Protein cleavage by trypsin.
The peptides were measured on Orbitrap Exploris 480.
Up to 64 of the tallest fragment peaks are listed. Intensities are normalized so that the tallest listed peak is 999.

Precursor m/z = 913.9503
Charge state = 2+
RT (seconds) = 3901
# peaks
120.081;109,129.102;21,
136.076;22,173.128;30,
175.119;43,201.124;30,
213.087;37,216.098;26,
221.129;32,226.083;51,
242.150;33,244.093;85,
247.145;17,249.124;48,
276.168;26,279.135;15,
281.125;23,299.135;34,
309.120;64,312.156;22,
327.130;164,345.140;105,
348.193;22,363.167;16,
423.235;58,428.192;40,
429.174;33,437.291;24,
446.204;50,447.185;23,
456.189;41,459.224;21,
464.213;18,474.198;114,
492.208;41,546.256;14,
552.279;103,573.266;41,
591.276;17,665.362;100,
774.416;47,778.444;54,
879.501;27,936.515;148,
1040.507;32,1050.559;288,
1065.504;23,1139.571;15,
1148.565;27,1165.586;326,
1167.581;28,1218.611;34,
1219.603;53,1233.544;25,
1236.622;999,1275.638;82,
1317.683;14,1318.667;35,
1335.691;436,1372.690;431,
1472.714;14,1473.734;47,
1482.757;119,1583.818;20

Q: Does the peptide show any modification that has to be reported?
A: No.

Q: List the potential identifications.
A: ENTFVADNGTIIEFTR
Certainty: 99%
Close rivals: none

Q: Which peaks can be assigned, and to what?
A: 175.119 y1; 276.168 y2; 423.235 y3; 552.279 y4; 665.362 y5; 778.444 y6; 879.501 y7; 936.515 y8; 1050.559 y9; 1165.586 y10; 1236.622 y11; 1335.691 y12; 1482.757 y13; 1583.818 y14; 244.093 b2; 345.140 b3; 492.208 b4; 591.276 b5; 1148.565 y10-NH3; 1218.611 y11-H2O; 1219.603 y11-NH3; 1317.683 y12-H2O; 1318.667 y12-NH3; 226.083 b2-H2O; 327.130 b3-H2O; 474.198 b4-H2O; 573.266 b5-H2O; 216.098 a2; 464.213 a4; 221.129 internal-TF-CO; 247.145 internal-FV; 249.124 internal-TF; 348.193 internal-TFV; 363.167 internal-NTF; 120.081 imm(F)

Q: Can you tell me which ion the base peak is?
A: That's y11 at m/z 1236.622, in other words the last 11 residues (ADNGTIIEFTR), charge 1+.